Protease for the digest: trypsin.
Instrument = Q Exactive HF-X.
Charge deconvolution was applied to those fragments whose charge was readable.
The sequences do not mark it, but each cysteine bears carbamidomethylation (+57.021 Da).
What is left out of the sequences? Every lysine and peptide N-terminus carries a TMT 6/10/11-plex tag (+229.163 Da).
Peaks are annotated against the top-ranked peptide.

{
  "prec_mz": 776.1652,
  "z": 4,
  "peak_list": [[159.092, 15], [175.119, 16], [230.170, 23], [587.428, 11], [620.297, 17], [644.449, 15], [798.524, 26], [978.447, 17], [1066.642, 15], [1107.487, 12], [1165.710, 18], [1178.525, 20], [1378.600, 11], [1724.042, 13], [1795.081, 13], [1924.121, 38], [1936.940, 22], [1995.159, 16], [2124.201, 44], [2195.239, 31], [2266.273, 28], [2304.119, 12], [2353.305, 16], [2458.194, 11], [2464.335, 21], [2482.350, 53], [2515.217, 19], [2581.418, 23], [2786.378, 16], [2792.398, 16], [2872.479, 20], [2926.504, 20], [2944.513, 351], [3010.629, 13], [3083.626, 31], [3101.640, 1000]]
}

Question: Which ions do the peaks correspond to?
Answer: 159.09: W immonium; 175.12: y1; 230.17: intact tag; 587.43: b1; 620.30: y4; 644.45: b2; 798.52: b4; 978.45: y8; 1066.64: b8; 1107.49: y9; 1165.71: b9; 1178.53: y10; 1378.60: y12; 1724.04: b13; 1795.08: b14; 1924.12: b15; 1936.94: y16; 1995.16: b16; 2124.20: b17; 2195.24: b18; 2266.27: b19; 2304.12: y21; 2353.31: b20; 2458.19: y23; 2464.34: b21-H2O; 2482.35: b21; 2515.22: y24; 2581.42: b22; 3101.64: precursor

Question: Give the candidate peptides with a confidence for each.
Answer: KGPGPGGGVSGGKAEAEAASEVWCR - very strong